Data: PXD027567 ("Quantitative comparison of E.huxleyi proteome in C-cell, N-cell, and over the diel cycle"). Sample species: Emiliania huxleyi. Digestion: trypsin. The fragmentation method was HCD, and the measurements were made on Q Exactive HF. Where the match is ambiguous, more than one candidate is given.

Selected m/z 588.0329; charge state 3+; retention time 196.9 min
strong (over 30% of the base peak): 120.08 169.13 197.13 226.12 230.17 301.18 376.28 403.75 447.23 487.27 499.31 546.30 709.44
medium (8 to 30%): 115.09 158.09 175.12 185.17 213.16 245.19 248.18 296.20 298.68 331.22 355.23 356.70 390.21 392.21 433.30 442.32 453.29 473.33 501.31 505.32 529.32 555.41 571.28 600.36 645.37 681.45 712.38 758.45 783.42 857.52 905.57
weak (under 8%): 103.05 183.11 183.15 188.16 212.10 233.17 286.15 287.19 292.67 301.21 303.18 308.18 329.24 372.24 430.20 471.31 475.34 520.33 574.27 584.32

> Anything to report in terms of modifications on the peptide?
Yes (a TMT 6/10/11-plex tag on the N-terminus).

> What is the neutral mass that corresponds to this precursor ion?
A neutral mass of 1761.077 Da follows from (m/z − 1.00728) × 3.

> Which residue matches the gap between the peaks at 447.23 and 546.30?
It works out to 99.07, which fits valine (V) (residue mass 99.07).

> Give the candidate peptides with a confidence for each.
[+229.1629]-TPAPLPVVLVVGSGAR
P(correct): 0.99

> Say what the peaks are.
175.12 [y1], 303.18 [y3], 390.21 [y4], 447.23 [y5], 546.30 [y6], 645.37 [y7], 758.45 [y8], 857.52 [y9], 331.22 [b1], 499.31 [b3], 709.44 [b5], 905.57 [b7], 158.09 [y1-NH3], 286.15 [y3-NH3], 430.20 [y5-NH3], 471.31 [a3], 681.45 [a5], 296.20 [internal PVV], 230.17 [tag ion]